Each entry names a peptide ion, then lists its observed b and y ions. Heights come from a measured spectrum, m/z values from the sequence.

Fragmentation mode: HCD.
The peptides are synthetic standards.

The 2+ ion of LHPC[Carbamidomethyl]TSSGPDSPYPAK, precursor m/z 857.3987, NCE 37
{147.113, 19} y1
{218.150, 12} y2
{251.150, 100} b2
{315.203, 74} y3
{478.266, 7} y4
{575.319, 18} y5
{662.351, 24} y6
{732.327, 11} y14++
{874.430, 8} y8
{931.452, 16} y9
{1018.484, 14} y10
{1105.516, 10} y11
{1206.564, 13} y12
{1366.594, 8} y13
{1463.647, 27} y14

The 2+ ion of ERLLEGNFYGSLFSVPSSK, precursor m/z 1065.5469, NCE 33
{147.113, 4} y1
{234.145, 13} y2
{321.177, 6} y3
{418.230, 100} y4
{512.319, 1} b4
{517.298, 6} y5
{561.783, 1} b9++
{590.293, 1} b10++
{604.330, 5} y6
{633.809, 5} b11++
{641.362, 6} b5
{751.398, 5} y7
{812.426, 3} b7
{951.515, 1} y9
{959.495, 6} b8
{1001.026, 1} y18++
{1008.536, 1} y10
{1122.558, 5} b9
{1171.599, 1} y11
{1179.579, 4} b10
{1266.611, 6} b11
{1379.695, 5} b12
{1526.764, 3} b13
{1613.796, 4} b14
{1712.864, 11} b15

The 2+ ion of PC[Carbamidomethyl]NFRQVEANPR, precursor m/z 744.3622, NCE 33
{175.119, 34} y1
{258.091, 23} b2
{272.172, 61} y2
{372.134, 13} b3
{457.252, 87} y4
{516.240, 16} b8++
{519.202, 13} b4
{551.759, 16} b9++
{558.799, 20} y9++
{586.294, 24} y5
{608.780, 24} b10++
{615.821, 17} y10++
{675.303, 30} b5
{685.363, 24} y6
{695.836, 21} y11++
{813.421, 34} y7
{1031.473, 89} b8
{1102.510, 16} b9
{1216.553, 100} b10
{1313.606, 12} b11

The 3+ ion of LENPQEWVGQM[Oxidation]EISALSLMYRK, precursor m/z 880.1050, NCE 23
{243.134, 30} b2
{357.177, 48} b3
{711.331, 13} b6
{821.918, 53} y14++
{871.452, 83} y15++
{964.492, 51} y16++
{996.479, 13} b8
{1029.013, 23} y17++
{1093.043, 9} y18++
{1141.569, 100} y19++
{1198.590, 20} y20++

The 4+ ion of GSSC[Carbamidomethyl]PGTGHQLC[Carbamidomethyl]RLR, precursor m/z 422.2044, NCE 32
{145.061, 9} b2
{175.119, 9} y1
{288.203, 1} y2
{328.184, 4} y7+++
{347.191, 3} y8+++
{359.213, 2} y5++
{380.873, 3} y9+++
{399.880, 7} y10+++
{423.242, 12} y6++
{432.231, 47} y11+++
{485.575, 4} y12+++
{491.772, 8} y7++
{520.283, 22} y8++
{570.806, 26} y9++
{599.317, 87} y10++
{647.844, 100} y11++
{717.419, 1} y5
{845.477, 1} y6

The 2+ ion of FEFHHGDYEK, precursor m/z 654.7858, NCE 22
{147.113, 26} y1
{276.155, 8} y2
{277.118, 23} b2
{424.187, 8} b3
{439.219, 25} y3
{443.196, 17} y7++
{516.730, 100} y8++
{561.246, 28} b4
{581.252, 13} y9++
{581.733, 27} b9++
{611.267, 33} y5
{698.305, 22} b5
{748.326, 47} y6
{870.353, 35} b7
{885.385, 34} y7
{1032.453, 13} y8
{1033.416, 12} b8
{1162.459, 29} b9

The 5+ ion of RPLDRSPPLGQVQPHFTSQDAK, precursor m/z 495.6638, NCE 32
{147.113, 16} y1
{218.150, 22} y2
{242.473, 2} b6+++
{254.161, 35} b2
{274.824, 3} b7+++
{307.175, 2} b8+++
{319.690, 10} b5++
{333.177, 5} y3
{363.206, 100} b6++
{367.245, 3} b3
{411.733, 34} b7++
{460.259, 6} b8++
{467.225, 18} y8++
{482.272, 4} b4
{515.751, 33} y9++
{516.801, 27} b9++
{545.312, 40} b10++
{548.267, 7} y5
{609.332, 37} b16+++
{609.341, 37} b11++
{629.315, 11} y11++
{649.315, 12} y6
{658.875, 4} b12++
{693.344, 3} y12++
{721.855, 14} y13++
{773.401, 2} y21+++
{796.384, 18} y7
{933.442, 10} y8
{1030.495, 30} y9

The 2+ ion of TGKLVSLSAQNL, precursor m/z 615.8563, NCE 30
{132.102, 16} y1
{159.076, 14} b2
{246.145, 72} y2
{287.171, 23} b3
{350.224, 2} b7++
{374.203, 22} y3
{393.740, 9} b8++
{400.255, 38} b4
{429.258, 6} b9++
{445.241, 8} y4
{493.287, 11} b10++
{499.324, 100} b5
{532.273, 11} y5
{550.309, 10} b11++
{565.332, 3} y11++
{586.356, 22} b6
{645.357, 4} y6
{699.440, 41} b7
{732.389, 7} y7
{786.472, 22} b8
{831.457, 1} y8
{857.509, 19} b9
{985.568, 24} b10
{1072.636, 1} y10
{1099.611, 5} b11
{1129.658, 1} y11

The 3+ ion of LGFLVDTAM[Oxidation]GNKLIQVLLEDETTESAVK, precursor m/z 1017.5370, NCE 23
{147.113, 29} y1
{171.113, 6} b2
{246.181, 17} y2
{317.218, 9} y3
{318.181, 26} b3
{404.250, 39} y4
{431.265, 22} b4
{530.334, 37} b5
{533.293, 15} y5
{634.341, 28} y6
{645.361, 18} b6
{688.866, 26} b13++
{717.372, 11} y13++
{735.388, 28} y7
{745.408, 22} b14++
{781.401, 23} y14++
{809.437, 59} b15++
{817.445, 9} b8
{858.971, 89} b16++
{864.431, 23} y8
{915.513, 48} b17++
{964.481, 18} b9
{972.055, 25} b18++
{979.458, 78} y9
{1036.577, 14} b19++
{1108.500, 98} y10
{1203.625, 23} y22++
{1221.584, 100} y11
{1261.139, 15} y23++
{1310.673, 15} y24++
{1334.669, 62} y12
{1433.737, 20} y13

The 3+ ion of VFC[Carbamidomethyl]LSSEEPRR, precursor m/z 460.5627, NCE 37
{175.119, 95} y1
{214.640, 28} y3++
{279.161, 9} y4++
{387.199, 14} y6++
{428.273, 29} y3
{430.715, 43} y7++
{487.257, 53} y8++
{567.272, 100} y9++
{640.806, 26} y10++
{773.390, 11} y6
{860.422, 30} y7

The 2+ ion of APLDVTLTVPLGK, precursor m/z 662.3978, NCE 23
{147.113, 3} y1
{169.097, 25} b2
{204.134, 13} y2
{282.181, 22} b3
{317.218, 3} y3
{397.208, 39} b4
{414.271, 97} y4
{464.297, 1} y9++
{496.277, 63} b5
{513.340, 22} y5
{578.353, 6} y11++
{597.324, 18} b6
{614.387, 41} y6
{626.879, 87} y12++
{710.408, 19} b7
{727.471, 35} y7
{811.456, 9} b8
{828.519, 100} y8
{910.524, 20} b9
{927.587, 34} y9
{1042.614, 43} y10
{1120.661, 5} b11
{1155.698, 32} y11
{1252.751, 1} y12

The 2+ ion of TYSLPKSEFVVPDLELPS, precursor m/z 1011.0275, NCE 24
{203.103, 100} y2
{316.187, 21} y3
{352.150, 2} b3
{445.229, 3} y4
{562.287, 3} b5
{576.800, 2} b10++
{626.335, 3} b11++
{732.374, 5} b13++
{770.393, 44} y7
{788.917, 10} b14++
{853.438, 33} b15++
{869.461, 11} y8
{909.980, 26} b16++
{958.506, 11} b17++
{1152.594, 16} b10
{1251.662, 81} b11
{1463.742, 3} b13
{1705.868, 7} b15
{1818.952, 24} b16

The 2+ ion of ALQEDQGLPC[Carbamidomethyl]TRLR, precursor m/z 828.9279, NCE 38
{175.119, 34} y1
{185.128, 14} b2
{288.203, 7} y2
{313.187, 10} b3
{442.230, 4} b4
{444.304, 2} y3
{458.263, 3} y7++
{486.774, 7} y8++
{545.352, 2} y4
{550.803, 100} y9++
{557.257, 4} b5
{608.317, 11} y10++
{672.838, 3} y11++
{736.867, 10} y12++
{793.409, 5} y13++
{802.435, 19} y6
{915.519, 2} y7
{972.541, 7} y8
{1100.599, 4} y9
{1215.626, 3} y10
{1344.669, 2} y11
{1369.653, 3} b12
{1482.737, 1} b13

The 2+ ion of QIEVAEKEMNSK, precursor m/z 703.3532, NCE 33
{147.113, 100} y1
{234.145, 43} y2
{242.150, 45} b2
{348.188, 23} y3
{371.193, 39} b3
{470.261, 10} b4
{479.228, 32} y4
{518.261, 14} y9++
{608.271, 28} y5
{670.341, 7} b6
{736.366, 29} y6
{865.408, 35} y7
{927.478, 20} b8
{936.445, 46} y8
{1035.514, 20} y9
{1164.557, 21} y10